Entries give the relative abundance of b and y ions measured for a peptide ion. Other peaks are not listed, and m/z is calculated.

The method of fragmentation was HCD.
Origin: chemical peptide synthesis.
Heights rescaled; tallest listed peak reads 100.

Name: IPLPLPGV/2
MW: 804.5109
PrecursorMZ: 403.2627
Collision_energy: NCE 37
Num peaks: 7
118.086 19 y1
175.108 4 y2
211.144 100 b2
272.160 52 y3
324.228 30 b3
421.281 36 b4
534.365 15 b5

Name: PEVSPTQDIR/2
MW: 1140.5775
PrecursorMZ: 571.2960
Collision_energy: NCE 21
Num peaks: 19
175.119 4 y1
227.103 83 b2
288.203 69 y2
326.171 51 b3
365.198 3 y6^2
403.230 3 y3
408.714 2 y7^2
413.203 39 b4
458.248 1 y8^2
522.770 3 y9^2
531.289 2 y4
632.336 2 y5
729.389 74 y6
739.362 2 b7
816.421 84 y7
854.389 59 b8
915.489 100 y8
967.473 3 b9
1044.532 14 y9

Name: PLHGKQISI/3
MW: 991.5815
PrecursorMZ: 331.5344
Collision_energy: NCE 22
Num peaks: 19
110.071 11 H immonium
132.102 100 y1
174.605 11 b3^2
203.116 1 b4^2
211.144 17 b2
219.134 47 y2
267.163 9 b5^2
331.193 30 b6^2
348.203 18 b3
387.735 38 b7^2
391.730 6 y7^2
405.224 3 b4
431.251 94 b8^2
448.272 12 y8^2
533.319 11 b5
588.372 1 y5
645.393 4 y6
661.378 18 b6
774.462 2 b7

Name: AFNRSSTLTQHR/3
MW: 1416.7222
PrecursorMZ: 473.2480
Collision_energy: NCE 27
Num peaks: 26
156.593 1 y2^2
175.119 11 y1
219.113 9 b2
220.622 1 y3^2
271.146 24 y4^2
312.178 19 y2
327.688 16 y5^2
378.212 6 y6^2
382.688 4 b7^2
439.230 1 b8^2
440.236 41 y3
489.257 2 b4
489.754 6 b9^2
541.284 100 y4
543.294 3 y9^2
576.289 4 b5
600.316 81 y10^2
622.313 1 b11^2
654.368 28 y5
663.321 13 b6
673.850 38 y11^2
755.416 7 y6
764.369 50 b7
877.453 19 b8
978.500 2 b9
1106.559 2 b10

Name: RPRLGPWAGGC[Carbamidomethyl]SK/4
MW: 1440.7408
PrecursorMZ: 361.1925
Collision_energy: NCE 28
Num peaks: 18
147.113 14 y1
175.120 14 b4^3
197.591 2 y3^2
205.635 3 b3^2
226.102 5 y4^2
234.145 25 y2
254.613 6 y5^2
288.505 5 b7^3
290.688 45 b5^2
312.184 2 b8^3
339.214 27 b6^2
394.175 21 y3
432.254 67 b7^2
451.197 24 y4
467.772 11 b8^2
508.218 100 y5
579.255 27 y6
677.421 3 b6

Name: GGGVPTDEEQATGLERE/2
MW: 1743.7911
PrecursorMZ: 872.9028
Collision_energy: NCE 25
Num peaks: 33
115.050 1 b2
148.060 1 y1
172.072 3 b3
271.140 14 b4
304.162 2 y2
368.193 1 b5
433.204 3 y3
469.241 1 b6
546.288 1 y4
584.267 1 b7
603.310 6 y5
689.310 1 y12^2
704.357 6 y6
713.310 1 b8
737.836 100 y13^2
775.394 5 y7
787.371 2 y14^2
799.376 1 b16^2
815.881 1 y15^2
842.353 1 b9
844.392 1 y16^2
903.453 4 y8
970.411 1 b10
1032.496 3 y9
1041.448 1 b11
1142.496 1 b12
1161.538 2 y10
1199.517 1 b13
1276.565 3 y11
1312.602 1 b14
1377.613 2 y12
1441.644 1 b15
1474.666 23 y13

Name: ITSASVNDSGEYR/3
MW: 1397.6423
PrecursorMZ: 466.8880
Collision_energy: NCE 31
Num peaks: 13
175.119 15 y1
215.139 7 b2
262.627 2 y4^2
306.143 2 y5^2
338.182 64 y2
373.208 13 b4
460.240 18 b5
467.225 25 y3
524.246 100 y4
611.278 60 y5
726.305 32 y6
788.378 2 b8
840.348 27 y7